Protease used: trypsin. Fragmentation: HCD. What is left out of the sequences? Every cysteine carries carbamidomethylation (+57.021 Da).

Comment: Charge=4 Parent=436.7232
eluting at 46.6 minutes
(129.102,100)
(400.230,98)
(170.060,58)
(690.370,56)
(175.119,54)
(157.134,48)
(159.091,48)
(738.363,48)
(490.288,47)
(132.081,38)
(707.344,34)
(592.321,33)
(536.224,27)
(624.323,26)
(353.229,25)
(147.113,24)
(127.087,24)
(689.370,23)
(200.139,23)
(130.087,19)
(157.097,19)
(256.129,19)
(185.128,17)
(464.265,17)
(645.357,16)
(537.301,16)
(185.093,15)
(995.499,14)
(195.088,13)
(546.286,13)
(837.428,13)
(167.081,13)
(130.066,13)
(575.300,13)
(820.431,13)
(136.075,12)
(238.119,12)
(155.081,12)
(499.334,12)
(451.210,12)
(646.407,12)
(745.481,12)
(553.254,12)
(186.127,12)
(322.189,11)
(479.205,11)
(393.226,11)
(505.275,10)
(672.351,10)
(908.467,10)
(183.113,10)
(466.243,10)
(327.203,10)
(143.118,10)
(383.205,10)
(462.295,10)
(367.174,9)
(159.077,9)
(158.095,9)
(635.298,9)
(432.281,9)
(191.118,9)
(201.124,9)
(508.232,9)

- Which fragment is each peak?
  y1 175.119
y3 400.230
y5 624.323
y6 738.363
y7 837.428
y8 908.467
y9 995.499
b5 553.254
y1-NH3 158.095
y3-NH3 383.205
internal-PSA-H2O 238.119
internal-PSA 256.129
internal-ATHG 367.174
imm(W) 159.091

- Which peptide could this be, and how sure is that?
  WATHGVPSAVNSHPQR - secure, 99%
Apparently also in the isolation window: RPVHLDQAAFR [z=3] - y2 322.189, b3 353.229, y3 393.226, y4 464.265, b4 490.288, y5 592.321, y6 707.344, y7 820.431